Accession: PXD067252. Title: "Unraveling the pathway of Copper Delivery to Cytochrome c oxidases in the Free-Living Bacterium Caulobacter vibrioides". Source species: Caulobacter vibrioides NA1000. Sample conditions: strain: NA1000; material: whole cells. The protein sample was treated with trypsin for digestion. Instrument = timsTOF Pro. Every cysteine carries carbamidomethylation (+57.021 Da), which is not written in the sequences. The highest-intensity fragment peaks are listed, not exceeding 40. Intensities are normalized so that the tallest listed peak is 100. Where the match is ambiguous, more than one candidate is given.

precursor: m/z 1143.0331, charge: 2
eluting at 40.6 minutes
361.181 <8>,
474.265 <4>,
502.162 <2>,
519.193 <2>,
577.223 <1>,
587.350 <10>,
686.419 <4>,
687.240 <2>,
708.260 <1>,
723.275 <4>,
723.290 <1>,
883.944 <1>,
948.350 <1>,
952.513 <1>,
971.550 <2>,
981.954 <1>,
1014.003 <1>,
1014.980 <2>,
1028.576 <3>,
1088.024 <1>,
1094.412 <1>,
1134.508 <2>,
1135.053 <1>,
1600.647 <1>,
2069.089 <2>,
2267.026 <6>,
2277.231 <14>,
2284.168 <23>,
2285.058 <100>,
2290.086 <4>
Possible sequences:
1. NGSMEGFGQGEYGGDIVLIGER | probable
Mods: none | Theoretical neutral mass: 2284.0430 Da | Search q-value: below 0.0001 | Protein: Lipoprotein releasing system transmembrane protein lolE (CCNA_02007, A0A0H3C9A2) | Taxon: Caulobacter vibrioides | Precursor neutral mass: 2284.052 Da | Order taken from the database: N1-E5, G6-F7, G8-E11, G14-I16, G20-R22
Peak assignments: y3 at 361.181, y4 at 474.265, b5-NH3 at 502.162, b5 at 519.193, y5 at 587.350, y6 at 686.419, b7 at 723.275, y17^2+ at 883.944, b10-NH3 at 948.350, y9 at 971.550, y10 at 1028.576, b11 at 1094.412, prec-NH3^2+ at 1134.508, prec at 2285.058